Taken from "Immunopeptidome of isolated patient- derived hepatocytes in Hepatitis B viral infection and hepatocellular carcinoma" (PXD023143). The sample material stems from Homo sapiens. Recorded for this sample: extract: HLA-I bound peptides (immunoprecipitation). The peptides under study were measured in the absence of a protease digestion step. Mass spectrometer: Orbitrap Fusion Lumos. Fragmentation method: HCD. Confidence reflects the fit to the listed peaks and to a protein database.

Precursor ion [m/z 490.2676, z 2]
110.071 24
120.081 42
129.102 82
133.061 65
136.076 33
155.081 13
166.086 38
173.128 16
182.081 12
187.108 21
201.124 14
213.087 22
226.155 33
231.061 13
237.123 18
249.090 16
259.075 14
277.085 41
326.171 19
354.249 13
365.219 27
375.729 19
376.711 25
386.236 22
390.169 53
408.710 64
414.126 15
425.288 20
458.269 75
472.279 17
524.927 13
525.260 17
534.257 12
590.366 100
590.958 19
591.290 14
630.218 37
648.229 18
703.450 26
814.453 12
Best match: M[Oxidation]ELPKKAF
Estimated confidence: very high
Theoretical neutral mass: 978.5208 Da | Mass error: -0.2 ppm | Share of listed intensity explained: 46% | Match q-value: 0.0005 | Neutral mass: 978.521 Da | Residues whose order the peaks leave open: M1-E2, P4-K5
Matched peaks:
mz,ion
120.081,immonium F
166.086,y1
213.087,b2-CH4SO
237.123,y2
249.090,a2
259.075,b2-H2O
277.085,b2
326.171,b3-CH4SO
354.249,int. PKK
365.219,y3
390.169,b3
425.288,int. PKKA
458.269,parent-CH4SO++
590.366,y5
703.450,y6
814.453,b7